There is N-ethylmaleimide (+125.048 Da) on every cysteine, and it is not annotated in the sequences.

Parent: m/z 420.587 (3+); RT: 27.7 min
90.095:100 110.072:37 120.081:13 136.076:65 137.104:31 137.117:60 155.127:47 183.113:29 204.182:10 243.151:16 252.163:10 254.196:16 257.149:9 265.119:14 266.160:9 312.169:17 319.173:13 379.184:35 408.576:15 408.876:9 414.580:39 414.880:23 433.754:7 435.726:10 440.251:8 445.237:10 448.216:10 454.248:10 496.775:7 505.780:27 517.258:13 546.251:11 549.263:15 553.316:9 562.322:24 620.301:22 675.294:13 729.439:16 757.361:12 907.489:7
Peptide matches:
* K(+8.01)ISGHGTAFVVK(+8.01) 99%
Matched intensity: 39%; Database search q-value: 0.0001; Protein match: Glorund, isoform D (glo, A0ACD4DAT6); Organism: Drosophila melanogaster; Stretches of unproven order: S3-G4, G6-F9
Peak annotations: 155.127 (y1), 254.196 (y2), 729.439 (y7), 433.754 (y8 2+), 505.780 (y10 2+), 562.322 (y11 2+), 266.160 (b5 2+), 907.489 (b9), 454.248 (b9 2+), 553.316 (b11 2+), 137.117 (y1-H2O), 496.775 (y10-H2O 2+), 414.580 (p-H2O 3+), 110.072 (immonium H), 120.081 (immonium F)

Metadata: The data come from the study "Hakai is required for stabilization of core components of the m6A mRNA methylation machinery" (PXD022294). Origin (species): Drosophila melanogaster. Sample details: strain: S2R+; material: cells; silac mix: Hakai knockdown (heavy) vs lacZ control knockdown (light), forward. Enzymatic digestion was performed using trypsin. Fragmentation: HCD; instrument: Q Exactive Plus.